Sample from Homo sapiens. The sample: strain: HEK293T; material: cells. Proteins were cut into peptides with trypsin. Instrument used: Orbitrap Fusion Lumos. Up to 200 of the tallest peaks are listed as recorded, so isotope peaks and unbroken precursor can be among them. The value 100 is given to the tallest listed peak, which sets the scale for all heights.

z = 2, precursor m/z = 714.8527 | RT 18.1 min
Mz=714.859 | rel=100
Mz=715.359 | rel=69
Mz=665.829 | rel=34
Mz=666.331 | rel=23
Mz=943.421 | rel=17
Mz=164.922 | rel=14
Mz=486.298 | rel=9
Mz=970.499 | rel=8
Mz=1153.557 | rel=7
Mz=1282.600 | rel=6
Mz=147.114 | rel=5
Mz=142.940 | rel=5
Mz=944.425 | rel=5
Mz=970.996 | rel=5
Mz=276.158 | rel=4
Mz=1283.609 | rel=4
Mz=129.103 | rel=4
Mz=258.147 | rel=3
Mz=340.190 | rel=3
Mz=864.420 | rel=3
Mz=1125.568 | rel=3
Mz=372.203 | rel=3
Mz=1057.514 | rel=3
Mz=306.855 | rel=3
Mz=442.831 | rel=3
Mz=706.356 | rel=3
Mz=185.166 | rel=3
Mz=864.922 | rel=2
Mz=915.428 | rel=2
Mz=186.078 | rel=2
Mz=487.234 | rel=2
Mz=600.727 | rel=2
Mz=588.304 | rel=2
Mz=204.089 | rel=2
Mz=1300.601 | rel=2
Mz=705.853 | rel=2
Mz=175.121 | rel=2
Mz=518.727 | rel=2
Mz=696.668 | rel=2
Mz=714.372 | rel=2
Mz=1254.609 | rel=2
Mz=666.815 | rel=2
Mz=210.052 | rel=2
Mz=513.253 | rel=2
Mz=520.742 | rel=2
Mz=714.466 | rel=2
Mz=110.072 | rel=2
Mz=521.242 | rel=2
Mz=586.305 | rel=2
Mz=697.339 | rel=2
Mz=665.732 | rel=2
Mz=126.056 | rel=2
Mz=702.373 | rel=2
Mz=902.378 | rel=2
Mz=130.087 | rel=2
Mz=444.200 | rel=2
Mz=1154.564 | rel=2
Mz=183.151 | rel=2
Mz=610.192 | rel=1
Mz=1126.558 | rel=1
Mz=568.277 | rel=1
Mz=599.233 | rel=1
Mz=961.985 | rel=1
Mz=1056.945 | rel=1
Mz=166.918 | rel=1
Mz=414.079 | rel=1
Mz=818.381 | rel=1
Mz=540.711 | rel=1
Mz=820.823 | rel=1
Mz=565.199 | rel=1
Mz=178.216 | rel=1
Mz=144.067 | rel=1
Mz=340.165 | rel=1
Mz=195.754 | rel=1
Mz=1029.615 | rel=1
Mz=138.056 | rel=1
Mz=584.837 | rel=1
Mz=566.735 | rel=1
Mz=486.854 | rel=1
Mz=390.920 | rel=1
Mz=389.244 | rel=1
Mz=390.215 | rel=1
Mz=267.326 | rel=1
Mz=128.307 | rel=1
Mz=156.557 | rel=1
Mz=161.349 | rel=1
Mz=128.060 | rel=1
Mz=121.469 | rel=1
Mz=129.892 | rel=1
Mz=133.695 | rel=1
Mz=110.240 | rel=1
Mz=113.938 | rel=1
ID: SQRPEESEPLEK
ID confidence: 99%
Mods: none
Chemical formula: C59H97N17O24
Calculated monoisotopic mass: 1427.6892 Da
Bonds covered: 6 of 11
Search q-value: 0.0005
From protein: 5'-nucleotidase domain-containing protein 1 (NT5DC1, Q5TFE4)
Location: 345-356
Protein's organism: Homo sapiens
Order taken from the database: S1-R3, P4-E6, S7-E8
Marked peaks: 129.103: y1-18, 130.087: y1-17, 147.114: y1, 258.147: y2-18, 276.158: y2, 340.190: int. EPL, 372.203: b3, 389.244: y3, 486.298: y4, 520.742: b9^2, 521.242: b9^2 isotope, 568.277: b10-18^2, 702.373: y6, 705.853: p-18^2, 706.356: p-18^2 isotope, 714.859: p^2, 715.359: p^2 isotope, 915.428: a8, 943.421: b8, 944.425: b8 isotope, 1057.514: y9, 1125.568: a10, 1153.557: b10, 1154.564: b10 isotope, 1254.609: a11, 1282.600: b11, 1283.609: b11 isotope